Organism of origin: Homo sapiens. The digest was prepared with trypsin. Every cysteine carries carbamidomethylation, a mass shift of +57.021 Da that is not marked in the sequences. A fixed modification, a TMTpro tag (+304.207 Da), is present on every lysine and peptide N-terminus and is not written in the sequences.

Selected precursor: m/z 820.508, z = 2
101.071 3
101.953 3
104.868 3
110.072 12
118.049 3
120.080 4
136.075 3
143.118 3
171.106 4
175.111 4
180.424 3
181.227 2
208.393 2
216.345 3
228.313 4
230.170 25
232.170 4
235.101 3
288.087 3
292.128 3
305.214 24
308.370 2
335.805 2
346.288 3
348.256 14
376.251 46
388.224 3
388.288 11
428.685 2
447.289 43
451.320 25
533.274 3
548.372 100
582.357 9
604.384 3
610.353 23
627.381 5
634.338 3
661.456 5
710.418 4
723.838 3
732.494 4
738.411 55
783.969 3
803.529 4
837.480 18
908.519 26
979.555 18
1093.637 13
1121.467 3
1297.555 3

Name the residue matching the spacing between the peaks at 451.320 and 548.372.
Subtraction gives 97.052, which matches the residue mass of proline (P) (97.053).

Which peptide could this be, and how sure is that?
AAYQVAALPK (99%)

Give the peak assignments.
- y1 +K, 451.320
- y2 +P, 548.372
- y3 +L, 661.456
- y4 +A, 732.494
- y5 +A, 803.529
- b1 +A, 376.251
- b2 +A, 447.289
- b3 +Y, 610.353
- b4 +Q, 738.411
- b5 +V, 837.480
- b6 +A, 908.519
- b7 +A, 979.555
- a1, 348.256
- a3, 582.357
- a4, 710.418
- internal YQ, 292.128
- imm Q, 101.071
- imm Y, 136.075
- tag ion, 305.214

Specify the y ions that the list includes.
y1, y2, y3, y4 and y5.

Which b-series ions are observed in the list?
b1, b2, b3, b4, b5, b6 and b7.